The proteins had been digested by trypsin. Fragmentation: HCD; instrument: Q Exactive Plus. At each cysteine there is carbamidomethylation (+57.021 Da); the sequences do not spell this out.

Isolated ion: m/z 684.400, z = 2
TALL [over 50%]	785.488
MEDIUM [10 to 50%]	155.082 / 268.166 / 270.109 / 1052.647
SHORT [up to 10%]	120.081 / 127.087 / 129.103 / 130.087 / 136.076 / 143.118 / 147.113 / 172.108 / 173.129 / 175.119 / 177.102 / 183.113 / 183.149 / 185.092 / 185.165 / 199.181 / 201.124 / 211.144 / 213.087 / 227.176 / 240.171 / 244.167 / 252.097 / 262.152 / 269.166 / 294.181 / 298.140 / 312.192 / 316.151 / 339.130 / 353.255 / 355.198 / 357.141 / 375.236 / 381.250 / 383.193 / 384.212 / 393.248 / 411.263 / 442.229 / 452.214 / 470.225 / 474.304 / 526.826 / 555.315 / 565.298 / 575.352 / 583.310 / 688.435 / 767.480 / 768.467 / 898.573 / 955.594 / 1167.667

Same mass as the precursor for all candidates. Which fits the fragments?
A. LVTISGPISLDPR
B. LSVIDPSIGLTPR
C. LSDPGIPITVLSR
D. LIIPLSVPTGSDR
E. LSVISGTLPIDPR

LSDPGIPITVLSR, candidate C.

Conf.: 99%
Interpreted peaks: {"y1 +R": 175.119, "y2 +S": 262.152, "y3 +L": 375.236, "y4 +V": 474.304, "y5 +T": 575.352, "y6 +I": 688.435, "y7 +P": 785.488, "y7²⁺": 393.248, "y8 +I": 898.573, "y9 +G": 955.594, "y10 +P": 1052.647, "y10²⁺": 526.826, "y11 +D": 1167.667, "b2 +LS": 201.124, "b3 +D": 316.151, "b5 +PG": 470.225, "b6 +I": 583.310, "y7-H2O": 767.480, "y7-NH3": 768.467, "b2-H2O": 183.113, "b3-H2O": 298.140, "b5-H2O": 452.214, "b6-H2O": 565.298, "a2": 173.129, "a5": 442.229, "a6": 555.315, "int. PG-CO": 127.087, "int. PG": 155.082, "int. IP-CO": 183.149, "int. DP-CO": 185.092, "int. IP": 211.144, "int. DP": 213.087, "int. PGI": 268.166, "int. DPG": 270.109, "int. PIT-H2O": 294.181, "int. PIT": 312.192, "int. SDPG": 357.141, "int. GIPI": 381.250, "int. DPGI": 383.193, "int. PITV": 411.263}